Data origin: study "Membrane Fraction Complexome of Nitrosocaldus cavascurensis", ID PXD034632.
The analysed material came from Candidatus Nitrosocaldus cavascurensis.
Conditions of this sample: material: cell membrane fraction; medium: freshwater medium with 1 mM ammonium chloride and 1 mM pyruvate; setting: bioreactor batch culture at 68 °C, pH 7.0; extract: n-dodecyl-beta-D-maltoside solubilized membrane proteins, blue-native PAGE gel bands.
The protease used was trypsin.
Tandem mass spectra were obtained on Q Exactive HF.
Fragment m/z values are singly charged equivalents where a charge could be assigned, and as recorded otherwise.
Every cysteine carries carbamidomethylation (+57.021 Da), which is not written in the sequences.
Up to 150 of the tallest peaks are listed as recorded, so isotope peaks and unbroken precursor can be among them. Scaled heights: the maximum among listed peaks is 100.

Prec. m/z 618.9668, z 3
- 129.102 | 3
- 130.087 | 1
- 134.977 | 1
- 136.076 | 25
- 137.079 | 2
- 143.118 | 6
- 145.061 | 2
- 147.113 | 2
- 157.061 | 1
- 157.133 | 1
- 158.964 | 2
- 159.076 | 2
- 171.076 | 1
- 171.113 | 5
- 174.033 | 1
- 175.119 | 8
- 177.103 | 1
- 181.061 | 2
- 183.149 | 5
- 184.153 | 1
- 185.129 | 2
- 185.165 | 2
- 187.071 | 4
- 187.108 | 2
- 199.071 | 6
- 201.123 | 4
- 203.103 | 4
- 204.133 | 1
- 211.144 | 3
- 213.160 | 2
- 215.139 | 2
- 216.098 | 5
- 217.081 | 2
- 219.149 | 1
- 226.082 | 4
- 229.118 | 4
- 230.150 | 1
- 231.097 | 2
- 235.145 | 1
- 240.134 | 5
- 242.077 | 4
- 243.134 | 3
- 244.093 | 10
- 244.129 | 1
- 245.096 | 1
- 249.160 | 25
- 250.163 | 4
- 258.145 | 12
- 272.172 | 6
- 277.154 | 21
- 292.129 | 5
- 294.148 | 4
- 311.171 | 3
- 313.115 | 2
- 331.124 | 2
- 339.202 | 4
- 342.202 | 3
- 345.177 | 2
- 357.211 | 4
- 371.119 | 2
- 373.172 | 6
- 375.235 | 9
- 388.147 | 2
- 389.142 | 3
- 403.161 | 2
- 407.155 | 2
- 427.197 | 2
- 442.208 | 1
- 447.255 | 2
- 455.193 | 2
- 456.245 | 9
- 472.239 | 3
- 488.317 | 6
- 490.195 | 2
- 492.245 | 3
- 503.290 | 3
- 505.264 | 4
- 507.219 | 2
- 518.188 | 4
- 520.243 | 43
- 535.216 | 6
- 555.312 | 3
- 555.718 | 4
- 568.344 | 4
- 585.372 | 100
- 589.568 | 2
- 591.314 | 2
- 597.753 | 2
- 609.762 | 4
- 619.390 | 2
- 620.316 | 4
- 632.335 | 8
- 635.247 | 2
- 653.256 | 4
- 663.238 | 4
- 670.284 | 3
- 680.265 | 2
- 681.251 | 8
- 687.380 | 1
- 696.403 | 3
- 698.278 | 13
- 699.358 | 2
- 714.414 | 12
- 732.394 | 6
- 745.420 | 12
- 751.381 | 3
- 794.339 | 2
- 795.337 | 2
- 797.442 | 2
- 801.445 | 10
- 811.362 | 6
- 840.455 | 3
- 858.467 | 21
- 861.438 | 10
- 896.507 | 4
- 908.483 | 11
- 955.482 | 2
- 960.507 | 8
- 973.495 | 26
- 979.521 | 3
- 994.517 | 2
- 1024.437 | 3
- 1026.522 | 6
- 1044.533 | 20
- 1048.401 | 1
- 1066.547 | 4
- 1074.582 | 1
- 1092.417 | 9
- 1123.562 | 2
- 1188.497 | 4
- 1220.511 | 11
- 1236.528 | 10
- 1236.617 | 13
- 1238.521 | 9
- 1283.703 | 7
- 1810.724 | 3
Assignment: NESGFYIADGSEPLTVR (firm)
Modified residues: none; Formula: C81H123N21O29; Monoisotopic mass: 1853.8796 Da; From protein: Putative S-layer domain protein (NCAV_1577, A0A2K5ASX3); Observed mass: 1853.879 Da
Annotation:
- y1 +R, 175.119
- y3 +TV, 375.235
- y4 +L, 488.317
- y5 +P, 585.372
- y6 +E, 714.414
- y7 +S, 801.445
- y8 +G, 858.467
- y9 +D, 973.495
- y10 +A, 1044.533
- b2 +NE, 244.093
- b3 +S, 331.124
- b4 +G, 388.147
- b5 +F, 535.216
- b6 +Y, 698.278
- b7 +I, 811.362
- y5-NH3, 568.344
- y6-H2O, 696.403
- y8-H2O, 840.455
- y9-H2O, 955.482
- y10-H2O, 1026.522
- b2-H2O, 226.082
- b3-H2O, 313.115
- b4-NH3, 371.119
- b5-NH3, 518.188
- b6-H2O, 680.265
- b6-NH3, 681.251
- b7-NH3, 794.339
- a2, 216.098
- a5, 507.219
- a6, 670.284
- int. SG, 145.061
- int. IA-CO, 157.133
- int. AD-CO, 159.076
- int. PL-CO, 183.149
- int. IA, 185.129
- int. AD, 187.071
- int. ES-H2O, 199.071
- int. TV, 201.123
- int. PL, 211.144
- int. LT, 215.139
- int. ES, 217.081
- int. YI-CO, 249.160
- int. YI, 277.154
- int. SGF, 292.129
- int. SGFY, 455.193
- imm Y, 136.076
- imm Y iso1, 137.079
- int. PL-CO iso1, 184.153
- b2 iso1, 245.096
- int. YI-CO iso1, 250.163